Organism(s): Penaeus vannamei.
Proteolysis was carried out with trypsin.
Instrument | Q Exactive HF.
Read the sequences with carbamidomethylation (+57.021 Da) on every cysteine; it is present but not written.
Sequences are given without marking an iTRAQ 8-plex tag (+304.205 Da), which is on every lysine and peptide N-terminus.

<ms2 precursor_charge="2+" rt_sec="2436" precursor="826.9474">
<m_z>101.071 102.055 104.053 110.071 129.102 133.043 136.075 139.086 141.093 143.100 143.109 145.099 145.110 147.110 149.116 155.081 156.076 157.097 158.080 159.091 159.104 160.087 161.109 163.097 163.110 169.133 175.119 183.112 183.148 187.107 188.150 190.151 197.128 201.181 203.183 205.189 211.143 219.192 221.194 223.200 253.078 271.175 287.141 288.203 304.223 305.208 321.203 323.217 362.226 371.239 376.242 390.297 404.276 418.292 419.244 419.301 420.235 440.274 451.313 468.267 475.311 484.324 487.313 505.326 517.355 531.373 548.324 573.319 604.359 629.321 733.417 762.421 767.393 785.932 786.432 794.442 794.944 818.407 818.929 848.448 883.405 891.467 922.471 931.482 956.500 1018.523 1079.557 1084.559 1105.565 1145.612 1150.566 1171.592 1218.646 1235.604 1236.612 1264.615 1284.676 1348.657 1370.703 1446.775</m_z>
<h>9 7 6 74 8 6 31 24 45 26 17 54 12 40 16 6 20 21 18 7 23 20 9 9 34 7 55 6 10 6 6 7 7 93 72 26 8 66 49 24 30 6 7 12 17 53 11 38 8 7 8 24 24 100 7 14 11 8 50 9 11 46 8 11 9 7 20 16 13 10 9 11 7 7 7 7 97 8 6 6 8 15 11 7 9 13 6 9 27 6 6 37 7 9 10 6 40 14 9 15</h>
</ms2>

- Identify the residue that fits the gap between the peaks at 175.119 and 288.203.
  For a gap of 113.084, the match is leucine or isoleucine (L/I), with residue mass 113.084.

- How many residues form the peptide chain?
  Residues: 11.

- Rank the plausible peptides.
  LSQEEVDIM[Oxidation]IR
Posterior probability: 0.99
Next best: -

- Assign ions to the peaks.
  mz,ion
101.07,Imm-Q
102.06,Imm-E
104.05,Imm-M
175.12,y1
271.18,y2-NH3
288.20,y2
371.24,y3-CH4SO
390.30,a1
418.29,b1
484.32,y4-CH4SO
487.31,b2-H2O
505.33,b2
548.32,y4
762.42,b4
794.94,precursor-CH4SO++
891.47,b5
956.50,y8-CH4SO
1084.56,y9-CH4SO
1105.57,b7
1171.59,y10-CH4SO
1218.65,b8
1235.60,y10
1236.61,y10 isotope
1348.66,b9-NH3

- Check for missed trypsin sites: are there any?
  The peptide contains none.